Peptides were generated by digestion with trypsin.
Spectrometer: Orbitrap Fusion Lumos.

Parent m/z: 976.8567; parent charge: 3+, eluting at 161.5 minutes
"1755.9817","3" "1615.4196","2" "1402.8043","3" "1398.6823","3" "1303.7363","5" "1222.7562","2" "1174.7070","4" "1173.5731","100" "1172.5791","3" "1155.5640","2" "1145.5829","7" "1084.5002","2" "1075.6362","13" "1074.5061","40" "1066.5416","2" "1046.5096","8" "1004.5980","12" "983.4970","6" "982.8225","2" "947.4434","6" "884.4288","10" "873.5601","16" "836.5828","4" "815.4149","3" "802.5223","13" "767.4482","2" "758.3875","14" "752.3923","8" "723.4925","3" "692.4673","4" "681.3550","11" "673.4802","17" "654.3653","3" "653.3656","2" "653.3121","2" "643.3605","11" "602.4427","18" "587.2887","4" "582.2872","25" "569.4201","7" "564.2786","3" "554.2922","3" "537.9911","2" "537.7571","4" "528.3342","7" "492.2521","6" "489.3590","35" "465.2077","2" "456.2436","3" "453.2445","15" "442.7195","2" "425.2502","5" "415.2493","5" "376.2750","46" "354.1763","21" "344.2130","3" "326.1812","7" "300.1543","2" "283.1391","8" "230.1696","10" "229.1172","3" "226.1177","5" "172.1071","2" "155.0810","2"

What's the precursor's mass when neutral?
Neutral mass = 3 × (m/z − 1.00728) = 2927.548 Da.

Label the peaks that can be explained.
- 376.2750: y1
- 489.3590: y2
- 602.4427: y3
- 673.4802: y4
- 802.5223: y5
- 873.5601: y6
- 1004.5980: y7
- 1075.6362: y8
- 1174.7070: y9
- 1303.7363: y10
- 1402.8043: y11
- 1755.9817: y16
- 344.2130: b1
- 415.2493: b2
- 528.3342: b3
- 643.3605: b4
- 758.3875: b5
- 815.4149: b6
- 1074.5061: b8
- 1173.5731: b9
- 1398.6823: b12
- 1155.5640: b9-H2O
- 1046.5096: a8
- 1145.5829: a9
- 155.0810: internal PG
- 226.1177: internal PGA
- 229.1172: internal ID
- 283.1391: internal PGAG
- 300.1543: internal AID
- 354.1763: internal PGAGA
- 453.2445: internal PGAGAV
- 230.1696: cleaved tag

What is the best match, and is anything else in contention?
[TMT6plex]-NAIDDGC[Carbamidomethyl]VVPGAGAVEVAMAEALIK[TMT6plex] (confident)
Probably co-isolated: [TMT6plex]-ILIPGISEAVAPVTEEELALYDK[TMT6plex], 3+, precursor 976.89. Ions: b3 569.4201, y3 654.3653, b5 723.4925, y4 767.4482, b6 836.5828, b10 1222.7562